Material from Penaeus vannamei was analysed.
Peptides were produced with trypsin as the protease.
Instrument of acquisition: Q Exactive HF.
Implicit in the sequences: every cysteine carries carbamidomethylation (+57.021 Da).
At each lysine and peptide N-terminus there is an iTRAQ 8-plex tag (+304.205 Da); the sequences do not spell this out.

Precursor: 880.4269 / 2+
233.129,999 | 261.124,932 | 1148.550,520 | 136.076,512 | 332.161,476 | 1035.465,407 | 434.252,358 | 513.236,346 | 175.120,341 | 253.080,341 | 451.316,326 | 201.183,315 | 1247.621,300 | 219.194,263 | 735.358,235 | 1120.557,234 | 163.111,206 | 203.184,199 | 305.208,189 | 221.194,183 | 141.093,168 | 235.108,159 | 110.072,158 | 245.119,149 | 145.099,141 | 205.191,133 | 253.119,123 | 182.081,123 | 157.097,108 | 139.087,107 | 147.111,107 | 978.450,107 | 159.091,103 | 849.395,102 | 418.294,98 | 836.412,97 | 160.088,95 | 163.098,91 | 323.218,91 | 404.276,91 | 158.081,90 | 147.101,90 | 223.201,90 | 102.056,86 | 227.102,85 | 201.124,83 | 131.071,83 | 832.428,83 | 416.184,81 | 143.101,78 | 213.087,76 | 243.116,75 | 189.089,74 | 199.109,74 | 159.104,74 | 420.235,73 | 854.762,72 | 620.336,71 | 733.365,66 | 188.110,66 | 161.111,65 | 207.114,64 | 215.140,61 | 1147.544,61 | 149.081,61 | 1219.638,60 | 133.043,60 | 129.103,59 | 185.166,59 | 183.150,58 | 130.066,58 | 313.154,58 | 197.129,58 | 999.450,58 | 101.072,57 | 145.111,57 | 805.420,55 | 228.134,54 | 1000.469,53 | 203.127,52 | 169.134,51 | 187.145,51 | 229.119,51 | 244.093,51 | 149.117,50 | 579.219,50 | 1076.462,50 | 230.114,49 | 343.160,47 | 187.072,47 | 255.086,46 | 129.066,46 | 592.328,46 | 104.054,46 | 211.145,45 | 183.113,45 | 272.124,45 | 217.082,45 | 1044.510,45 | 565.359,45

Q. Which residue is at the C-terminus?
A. Y, that is, tyrosine.

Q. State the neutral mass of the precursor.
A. The m/z less the proton mass (1.00728), all multiplied by 2, is 1758.839 Da.

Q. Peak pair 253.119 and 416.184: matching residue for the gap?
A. They sit 163.065 apart, and that matches tyrosine (Y) (residue mass 163.063).

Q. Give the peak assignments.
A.
ion	m/z
y1 +Y	182.081
y2 +A	253.119
y3 +Y	416.184
y4 +P	513.236
b1 +E	434.252
b2 +W	620.336
b3 +D	735.358
b4 +N	849.395
b5 +E	978.450
b6 +G	1035.465
b7 +L	1148.550
b8 +V	1247.621
y2-H2O	235.108
a7	1120.557
PYA internal	332.161
imm(E)	102.056
imm(Y)	136.076
imm(W)	159.091

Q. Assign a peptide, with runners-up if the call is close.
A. EWDNEGLVPYAY - 99%

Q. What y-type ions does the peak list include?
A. y1, y2, y3 and y4.

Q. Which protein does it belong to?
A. Chitinase 1C (C7M84_003184, A0A3R7QGF3), residues 348 to 359.